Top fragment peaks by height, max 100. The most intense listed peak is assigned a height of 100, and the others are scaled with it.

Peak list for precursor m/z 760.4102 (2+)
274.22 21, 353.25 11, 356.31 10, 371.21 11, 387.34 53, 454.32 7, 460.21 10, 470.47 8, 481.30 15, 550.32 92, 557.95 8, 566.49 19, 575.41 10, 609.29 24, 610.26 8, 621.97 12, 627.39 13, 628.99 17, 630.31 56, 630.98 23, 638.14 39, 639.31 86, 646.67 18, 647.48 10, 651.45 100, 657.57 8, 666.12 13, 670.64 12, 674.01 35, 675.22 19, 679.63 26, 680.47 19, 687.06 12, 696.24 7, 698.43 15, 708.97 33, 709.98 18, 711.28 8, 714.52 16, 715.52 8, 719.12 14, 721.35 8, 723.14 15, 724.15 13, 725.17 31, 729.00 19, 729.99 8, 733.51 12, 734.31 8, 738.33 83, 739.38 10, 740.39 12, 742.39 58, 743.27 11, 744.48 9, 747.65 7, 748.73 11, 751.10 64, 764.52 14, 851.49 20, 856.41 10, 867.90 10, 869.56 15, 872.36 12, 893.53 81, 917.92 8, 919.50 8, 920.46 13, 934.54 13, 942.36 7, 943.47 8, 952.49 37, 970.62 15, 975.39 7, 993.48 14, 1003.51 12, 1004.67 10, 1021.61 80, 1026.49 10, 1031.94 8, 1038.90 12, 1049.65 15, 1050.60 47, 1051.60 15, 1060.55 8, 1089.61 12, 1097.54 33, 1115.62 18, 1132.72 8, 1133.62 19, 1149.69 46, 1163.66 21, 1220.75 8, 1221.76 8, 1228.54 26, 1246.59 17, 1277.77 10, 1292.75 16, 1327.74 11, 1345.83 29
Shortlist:
1. EIQQQELTYIVR (secure)
Mods: none
Theoretical neutral mass: 1518.8042 Da
Precursor error: +1.1 ppm
Share of listed intensity explained: 43%
Backbone bonds with an ion: 11 of 11
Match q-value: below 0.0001
Source protein: Anthranilate phosphoribosyltransferase (trpD, A6QGS1)
Residues: 46-57
Species: Staphylococcus aureus
Order not fixed by the main ion series: none
Fragment ions: 274.22 -> y2 | 353.25 -> b3-H2O | 371.21 -> b3 | 387.34 -> y3 | 481.30 -> b4-H2O | 550.32 -> y4 | 575.41 -> y9²⁺ | 609.29 -> b5-H2O | 627.39 -> b5 | 639.31 -> y10²⁺ | 651.45 -> y5 | 696.24 -> y11²⁺ | 751.10 -> parent-H2O²⁺ | 764.52 -> y6 | 851.49 -> b7-H2O | 869.56 -> b7 | 893.53 -> y7 | 952.49 -> b8-H2O | 970.62 -> b8 | 1021.61 -> y8 | 1115.62 -> b9-H2O | 1133.62 -> b9 | 1149.69 -> y9 | 1246.59 -> b10 | 1277.77 -> y10 | 1327.74 -> b11-H2O | 1345.83 -> b11

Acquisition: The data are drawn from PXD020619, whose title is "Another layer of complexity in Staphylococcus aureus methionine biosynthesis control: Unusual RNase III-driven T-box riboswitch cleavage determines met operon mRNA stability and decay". Source species: Staphylococcus aureus subsp. aureus str. Newman. Enzyme: trypsin. Which fragmentation method? CID. Fragment masses are of low resolution, good to about 0.5 m/z.